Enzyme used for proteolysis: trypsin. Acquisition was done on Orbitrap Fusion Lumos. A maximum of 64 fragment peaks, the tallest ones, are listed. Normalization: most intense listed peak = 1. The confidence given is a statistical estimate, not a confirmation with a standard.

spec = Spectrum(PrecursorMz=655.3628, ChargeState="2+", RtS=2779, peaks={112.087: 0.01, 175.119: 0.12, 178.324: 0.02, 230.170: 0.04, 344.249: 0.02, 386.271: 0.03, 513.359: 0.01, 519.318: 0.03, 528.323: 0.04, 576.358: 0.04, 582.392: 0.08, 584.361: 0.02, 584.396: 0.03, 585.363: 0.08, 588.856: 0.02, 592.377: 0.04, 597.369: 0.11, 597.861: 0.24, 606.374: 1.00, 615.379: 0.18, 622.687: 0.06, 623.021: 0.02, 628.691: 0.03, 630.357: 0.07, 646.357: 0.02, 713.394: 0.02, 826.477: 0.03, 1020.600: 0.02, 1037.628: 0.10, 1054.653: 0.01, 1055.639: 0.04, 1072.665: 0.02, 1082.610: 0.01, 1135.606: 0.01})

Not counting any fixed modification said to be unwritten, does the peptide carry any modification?
Yes. What should be reported: a TMT 6/10/11-plex tag on the N-terminus and phosphorylation on T3.

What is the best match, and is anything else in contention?
#1 [TMT6plex]-RLT[Phospho]GGLLDR 99%

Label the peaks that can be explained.
mz,ion
175.12,y1+
630.36,y6+
386.27,b1+
1135.61,b8+
713.39,y7-H3PO4+
826.48,y8-H3PO4+
582.39,b3-H3PO4+
1037.63,b8-H3PO4+
519.32,b8-H3PO4++
606.37,p-H3PO4++
646.36,p-H2O++
112.09,imm(R-NH3)
230.17,tag ion

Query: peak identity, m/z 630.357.
Peak at m/z 630.357, assigned y6+: the last 6 residues (GGLLDR), charge 1+.

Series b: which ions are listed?
b1 and b8.